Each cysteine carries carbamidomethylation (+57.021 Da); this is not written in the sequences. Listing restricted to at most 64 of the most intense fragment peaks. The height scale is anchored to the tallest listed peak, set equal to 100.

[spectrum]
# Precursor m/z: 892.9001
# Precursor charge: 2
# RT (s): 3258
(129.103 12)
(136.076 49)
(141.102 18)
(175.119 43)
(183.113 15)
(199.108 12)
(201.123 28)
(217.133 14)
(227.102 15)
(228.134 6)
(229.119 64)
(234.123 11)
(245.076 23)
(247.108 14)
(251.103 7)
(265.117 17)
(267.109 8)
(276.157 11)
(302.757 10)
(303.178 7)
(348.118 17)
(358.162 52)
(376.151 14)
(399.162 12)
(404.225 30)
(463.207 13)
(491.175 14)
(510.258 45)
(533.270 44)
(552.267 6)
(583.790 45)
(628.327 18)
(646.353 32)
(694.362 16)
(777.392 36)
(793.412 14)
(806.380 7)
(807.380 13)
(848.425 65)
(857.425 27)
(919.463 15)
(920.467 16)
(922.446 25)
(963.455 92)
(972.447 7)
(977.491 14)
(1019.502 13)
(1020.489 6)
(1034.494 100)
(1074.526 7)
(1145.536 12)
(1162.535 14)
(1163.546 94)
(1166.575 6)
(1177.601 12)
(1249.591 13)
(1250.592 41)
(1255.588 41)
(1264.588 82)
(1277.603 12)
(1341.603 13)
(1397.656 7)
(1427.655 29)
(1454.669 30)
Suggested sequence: LDEYTEADAMIETQR, very high, 99%
Modified residues: none | Molecular formula: C74H117N19O30S | Error: -4.4 ppm | Matched intensity: 57% | Bonds covered: 13 of 14 | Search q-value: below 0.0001 | From protein: Protein Obscurin (Obsc, A8DYP0) | Location: 3635-3649 | Taxon: Drosophila melanogaster | Observed mass: 1783.786 Da
Explained peaks: 136.076: Imm-Y; 175.119: y1; 201.123: a2; 229.119: b2; 245.076: internal DE; 247.108: internal YT-H2O; 265.117: internal YT; 303.178: y2; 358.162: b3; 404.225: y3; 533.270: y4; 646.353: y5; 777.392: y6; 848.425: y7; 963.455: y8; 1034.494: y9; 1145.536: y10-H2O; 1163.546: y10; 1264.588: y11; 1427.655: y12
Probably mixed in: VTQGFSGADLTEICQR (2+), giving 463.207: y3; 806.380: y6; 919.463: y7; 1249.591: y11

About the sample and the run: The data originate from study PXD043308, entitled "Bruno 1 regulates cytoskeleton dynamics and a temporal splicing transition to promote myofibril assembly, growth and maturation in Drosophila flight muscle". Source species: Drosophila melanogaster. Protease: trypsin. MS2 spectra: HCD, acquired on Q Exactive HF.